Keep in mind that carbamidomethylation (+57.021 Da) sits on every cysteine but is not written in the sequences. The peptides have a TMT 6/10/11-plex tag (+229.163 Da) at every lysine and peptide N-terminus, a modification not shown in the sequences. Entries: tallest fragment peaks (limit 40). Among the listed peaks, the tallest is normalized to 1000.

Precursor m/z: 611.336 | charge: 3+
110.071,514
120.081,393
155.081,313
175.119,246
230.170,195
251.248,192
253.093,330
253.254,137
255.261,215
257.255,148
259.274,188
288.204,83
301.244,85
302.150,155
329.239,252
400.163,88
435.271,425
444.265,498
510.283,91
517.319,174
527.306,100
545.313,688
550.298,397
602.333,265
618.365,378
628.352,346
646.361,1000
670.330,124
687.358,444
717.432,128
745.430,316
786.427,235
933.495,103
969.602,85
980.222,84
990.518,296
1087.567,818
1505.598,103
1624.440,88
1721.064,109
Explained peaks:
m/z 175.12: y(1)+ +R
m/z 288.20: y(2)+ +L
m/z 435.27: y(3)+ +F
m/z 550.30: y(4)+ +D
m/z 687.36: y(5)+ +H
m/z 786.43: y(6)+ +V
m/z 933.50: y(7)+ +F
m/z 990.52: y(8)+ +G
m/z 1087.57: y(9)+ +P
m/z 329.24: b(1)+ +V
m/z 444.27: b(2)+ +D
m/z 545.31: b(3)+ +T
m/z 646.36: b(4)+ +T
m/z 745.43: b(5)+ +V
m/z 670.33: y(5)-NH3+
m/z 527.31: b(3)-H2O+
m/z 628.35: b(4)-H2O+
m/z 301.24: a(1)+
m/z 517.32: a(3)+
m/z 618.37: a(4)+
m/z 717.43: a(5)+
m/z 155.08: int PG
m/z 253.09: int HD
m/z 302.15: int PGF
m/z 400.16: int HDF
m/z 110.07: immonium H
m/z 120.08: immonium F
m/z 230.17: intact tag
What it could be:
- VDTTVPGFVHDFLR (0.99)
Modifications: only the fixed ones
Molecular formula: C82[13C]4H131N20[15N]O23
Backbone bonds with an ion: 13 of 13
Order not shown by the fragments: none

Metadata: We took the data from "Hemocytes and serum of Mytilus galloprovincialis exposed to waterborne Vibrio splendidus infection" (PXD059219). Sample species: Mytilus galloprovincialis. Sample conditions: run type: fraction series; material: hemocytes; tmt mix: 5 control and 5 Vibrio splendidus infected pools; fraction: high pH fraction 6. The proteins underwent trypsin digestion. Instrument of acquisition: LTQ Orbitrap Elite.